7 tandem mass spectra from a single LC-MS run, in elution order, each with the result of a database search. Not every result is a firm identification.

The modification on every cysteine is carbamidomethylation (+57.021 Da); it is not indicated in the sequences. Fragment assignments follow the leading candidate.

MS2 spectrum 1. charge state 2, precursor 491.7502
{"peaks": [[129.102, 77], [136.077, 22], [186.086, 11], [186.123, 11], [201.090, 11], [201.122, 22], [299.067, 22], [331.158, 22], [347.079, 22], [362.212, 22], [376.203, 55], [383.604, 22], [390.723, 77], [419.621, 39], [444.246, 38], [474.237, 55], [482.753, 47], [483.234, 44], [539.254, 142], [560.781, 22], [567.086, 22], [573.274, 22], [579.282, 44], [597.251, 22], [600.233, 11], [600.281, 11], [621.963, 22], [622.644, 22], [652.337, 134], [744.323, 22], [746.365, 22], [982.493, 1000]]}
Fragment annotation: 539.254: y4; 652.337: y5 +L; 390.723: y6++ +K; 331.158: b3 +SDK; 444.246: b4 +L; 482.753: precursor-H2O++; 483.234: precursor-NH3++; 982.493: precursor; 136.077: imm(Y)
Candidate: SDKLYSNR
Certainty: weak
Observed mass: 981.486 Da

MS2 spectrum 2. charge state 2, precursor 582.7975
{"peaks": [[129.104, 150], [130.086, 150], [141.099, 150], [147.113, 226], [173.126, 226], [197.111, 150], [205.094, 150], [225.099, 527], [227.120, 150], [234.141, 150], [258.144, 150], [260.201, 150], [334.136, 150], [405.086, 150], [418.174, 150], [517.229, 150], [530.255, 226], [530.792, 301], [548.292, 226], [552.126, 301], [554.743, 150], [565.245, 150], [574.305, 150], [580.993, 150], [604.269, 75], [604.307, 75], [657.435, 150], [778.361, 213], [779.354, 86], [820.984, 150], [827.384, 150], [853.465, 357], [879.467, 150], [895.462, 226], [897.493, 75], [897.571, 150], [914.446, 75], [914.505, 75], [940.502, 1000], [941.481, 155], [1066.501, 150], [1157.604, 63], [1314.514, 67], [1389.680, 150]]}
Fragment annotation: 147.113: y1 +K; 260.201: y2 +L; 853.465: y7; 940.502: y8 +S; 225.099: b2 +SH; 129.104: y1-H2O; 130.086: y1-NH3
Candidate: SHSYTVETLK
Certainty: moderate
Observed mass: 1163.580 Da

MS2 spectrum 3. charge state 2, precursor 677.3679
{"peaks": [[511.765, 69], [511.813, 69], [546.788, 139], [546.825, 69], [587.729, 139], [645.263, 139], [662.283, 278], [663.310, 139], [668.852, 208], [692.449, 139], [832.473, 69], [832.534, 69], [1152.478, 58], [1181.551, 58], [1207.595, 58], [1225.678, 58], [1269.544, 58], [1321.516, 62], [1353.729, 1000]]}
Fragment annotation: -
Candidate: no confident match
Observed mass: 1352.721 Da

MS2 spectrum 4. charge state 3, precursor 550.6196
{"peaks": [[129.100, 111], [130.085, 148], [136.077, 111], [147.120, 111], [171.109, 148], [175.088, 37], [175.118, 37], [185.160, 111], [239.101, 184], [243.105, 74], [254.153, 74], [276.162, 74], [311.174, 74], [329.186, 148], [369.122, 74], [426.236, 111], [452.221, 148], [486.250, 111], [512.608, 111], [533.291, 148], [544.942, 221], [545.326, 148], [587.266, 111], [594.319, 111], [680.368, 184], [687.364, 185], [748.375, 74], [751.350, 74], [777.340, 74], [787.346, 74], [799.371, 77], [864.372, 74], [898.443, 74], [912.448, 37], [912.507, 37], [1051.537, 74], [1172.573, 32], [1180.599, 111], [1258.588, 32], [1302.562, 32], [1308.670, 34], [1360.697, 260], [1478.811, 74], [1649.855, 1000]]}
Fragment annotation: 594.319: y5; 426.236: y7++ +EK; 1051.537: y9 +AE; 1180.599: y10 +E; 1308.670: y11 +K; 1478.811: y13 +AV; 512.608: y14+++ +G; 243.105: b3 +NGA; 130.085: y1-NH3; 329.186: y3-NH3; 544.942: precursor-NH3+++
Candidate: NGAVKEAEEKFTQAK
Certainty: strong
Mass error: -3.1 ppm
Explained intensity: 23%
Observed mass: 1648.837 Da
Order not fixed by the main ion series: A7-E8, E9-K10, F11-K15

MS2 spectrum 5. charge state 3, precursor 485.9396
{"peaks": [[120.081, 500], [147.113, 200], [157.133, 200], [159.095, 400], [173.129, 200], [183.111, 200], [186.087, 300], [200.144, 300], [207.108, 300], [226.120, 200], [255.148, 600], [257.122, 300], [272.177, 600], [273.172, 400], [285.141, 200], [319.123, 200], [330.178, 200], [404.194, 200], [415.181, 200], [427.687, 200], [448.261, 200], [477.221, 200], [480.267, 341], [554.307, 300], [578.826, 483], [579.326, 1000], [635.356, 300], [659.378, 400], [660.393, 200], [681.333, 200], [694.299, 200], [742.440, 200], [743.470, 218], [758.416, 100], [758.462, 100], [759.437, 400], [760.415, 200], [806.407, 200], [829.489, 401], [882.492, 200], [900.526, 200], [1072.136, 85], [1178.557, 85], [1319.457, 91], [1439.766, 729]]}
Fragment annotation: 147.113: y1 +K; 659.378: y5; 829.489: y7 +AV; 900.526: y8 +A; 578.826: y11++ +ANA; 681.333: b7-NH3; 272.177: a2; 480.267: precursor-NH3+++; 257.122: int(ANA)
Candidate: WLANAAAVDQLRK
Certainty: strong
Mass error: -1.7 ppm
Explained intensity: 24%
Observed mass: 1454.797 Da
Order not fixed by the main ion series: W1-L2, A3-A5, A7-V8, D9-R12

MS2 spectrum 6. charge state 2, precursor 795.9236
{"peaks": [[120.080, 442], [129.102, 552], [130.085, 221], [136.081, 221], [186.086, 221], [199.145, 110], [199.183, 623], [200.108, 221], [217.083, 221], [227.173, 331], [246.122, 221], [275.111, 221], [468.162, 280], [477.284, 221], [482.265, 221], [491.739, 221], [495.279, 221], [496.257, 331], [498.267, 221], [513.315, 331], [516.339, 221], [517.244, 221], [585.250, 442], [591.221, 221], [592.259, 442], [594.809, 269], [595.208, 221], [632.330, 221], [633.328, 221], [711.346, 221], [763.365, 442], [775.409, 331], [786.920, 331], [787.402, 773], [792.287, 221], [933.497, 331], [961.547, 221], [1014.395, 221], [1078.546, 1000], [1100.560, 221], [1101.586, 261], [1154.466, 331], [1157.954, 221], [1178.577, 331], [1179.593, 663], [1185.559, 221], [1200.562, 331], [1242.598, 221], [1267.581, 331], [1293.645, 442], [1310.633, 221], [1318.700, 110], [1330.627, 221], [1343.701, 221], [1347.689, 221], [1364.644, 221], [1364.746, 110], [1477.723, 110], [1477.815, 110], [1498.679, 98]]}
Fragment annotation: 1078.546: y10; 1179.593: y11 +T; 1293.645: y12 +N; 1364.644: y13 +A; 227.173: b2 +IL; 129.102: y1-H2O; 130.085: y1-NH3; 199.183: a2; 786.920: precursor-H2O++; 787.402: precursor-NH3++; 120.080: imm(F)
Candidate: ILANTPFASLGTEEK
Certainty: weak
Observed mass: 1589.833 Da

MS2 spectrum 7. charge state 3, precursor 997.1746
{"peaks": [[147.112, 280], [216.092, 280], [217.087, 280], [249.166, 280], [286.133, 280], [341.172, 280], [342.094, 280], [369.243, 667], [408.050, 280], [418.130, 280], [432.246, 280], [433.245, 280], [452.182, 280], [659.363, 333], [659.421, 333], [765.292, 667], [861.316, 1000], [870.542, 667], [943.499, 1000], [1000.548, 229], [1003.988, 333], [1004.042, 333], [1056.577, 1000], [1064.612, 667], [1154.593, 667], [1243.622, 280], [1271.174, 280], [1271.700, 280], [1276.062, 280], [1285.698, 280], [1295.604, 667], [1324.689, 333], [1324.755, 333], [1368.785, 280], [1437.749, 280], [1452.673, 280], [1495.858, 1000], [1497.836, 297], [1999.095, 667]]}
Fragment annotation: 147.112: y1 +K; 432.246: y4 +PTS; 1285.698: y11; 1495.858: y13 +PI; 943.499: y17++; 1999.095: y18 +L; 1056.577: y19++ +I; 861.316: b8-NH3
Candidate: GYNDEDLAILSSSEPIYDHLVLLPTSK
Certainty: strong
Mass error: +1.7 ppm
Explained intensity: 33%
Observed mass: 2988.502 Da
Order not fixed by the main ion series: G1-A8, S11-E14, P15-I16, Y17-L23, P24-S26

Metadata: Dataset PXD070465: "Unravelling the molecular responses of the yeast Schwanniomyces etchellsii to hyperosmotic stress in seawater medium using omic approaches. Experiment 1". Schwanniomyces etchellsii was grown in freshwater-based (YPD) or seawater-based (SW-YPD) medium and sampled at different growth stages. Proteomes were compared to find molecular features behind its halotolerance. Conditions of this sample: organism: Schwanniomyces etchellsii; strain: CECT 11406; material: yeast cells. Enzyme: trypsin. Run on TripleTOF 6600+.